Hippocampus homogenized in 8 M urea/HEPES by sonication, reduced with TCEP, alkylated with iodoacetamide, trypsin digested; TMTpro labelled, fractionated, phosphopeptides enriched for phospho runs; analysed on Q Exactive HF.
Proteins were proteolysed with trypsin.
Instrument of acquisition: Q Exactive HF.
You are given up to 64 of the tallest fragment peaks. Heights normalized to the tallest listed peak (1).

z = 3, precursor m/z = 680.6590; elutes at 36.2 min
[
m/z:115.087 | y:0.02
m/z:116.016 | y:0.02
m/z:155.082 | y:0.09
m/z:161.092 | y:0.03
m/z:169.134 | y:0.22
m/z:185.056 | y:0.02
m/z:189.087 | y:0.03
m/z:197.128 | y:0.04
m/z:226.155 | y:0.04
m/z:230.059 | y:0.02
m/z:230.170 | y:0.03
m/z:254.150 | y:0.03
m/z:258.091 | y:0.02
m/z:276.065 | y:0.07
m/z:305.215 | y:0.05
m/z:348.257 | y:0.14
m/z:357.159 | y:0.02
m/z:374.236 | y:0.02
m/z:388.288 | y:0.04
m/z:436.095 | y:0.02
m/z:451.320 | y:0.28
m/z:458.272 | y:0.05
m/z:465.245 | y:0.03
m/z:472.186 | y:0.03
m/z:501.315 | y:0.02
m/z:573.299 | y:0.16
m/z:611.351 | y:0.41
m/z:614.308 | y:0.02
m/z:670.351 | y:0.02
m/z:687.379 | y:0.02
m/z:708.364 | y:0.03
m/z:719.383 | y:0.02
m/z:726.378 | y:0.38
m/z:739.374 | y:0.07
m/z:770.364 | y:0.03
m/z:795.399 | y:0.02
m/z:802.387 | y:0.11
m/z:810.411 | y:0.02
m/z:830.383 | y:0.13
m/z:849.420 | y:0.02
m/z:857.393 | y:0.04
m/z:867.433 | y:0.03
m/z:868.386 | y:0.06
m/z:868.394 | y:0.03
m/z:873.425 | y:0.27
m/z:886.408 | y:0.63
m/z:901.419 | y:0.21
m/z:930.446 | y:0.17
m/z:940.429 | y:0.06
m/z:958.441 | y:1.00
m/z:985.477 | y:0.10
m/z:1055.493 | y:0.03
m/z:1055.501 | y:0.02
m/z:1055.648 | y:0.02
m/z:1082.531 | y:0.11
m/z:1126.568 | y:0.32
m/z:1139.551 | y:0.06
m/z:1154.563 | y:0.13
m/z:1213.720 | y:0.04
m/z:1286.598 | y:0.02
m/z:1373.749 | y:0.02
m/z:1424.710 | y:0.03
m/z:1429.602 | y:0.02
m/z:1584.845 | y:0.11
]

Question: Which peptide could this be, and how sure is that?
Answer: TSIRDPC(cam)AGPVC(cam)DC(cam)K(tmtpro) [confident, 99%]

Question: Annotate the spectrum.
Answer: internal-GP 155.08; a2 161.09; internal-PV-28 169.13; b2 189.09; internal-PV 197.13; internal-GPV 254.15; internal-PC(cam) 258.09; internal-C(cam)D 276.07; cleaved tag 305.22; internal-PVC(cam) 357.16; internal-C(cam)DC(cam) 436.10; y1 451.32; b4 458.27; internal-PVC(cam)D 472.19; b5 573.30; y2 611.35; b6 670.35; y3-18 708.36; y3 726.38; a7 802.39; b7 830.38; y4-18 868.39; a8 873.43; y4 886.41; b8 901.42; a9 930.45; b9-18 940.43; b9 958.44; y5 985.48; b10 1055.49; y6 1082.53; a11 1126.57; y7 1139.55; b11 1154.56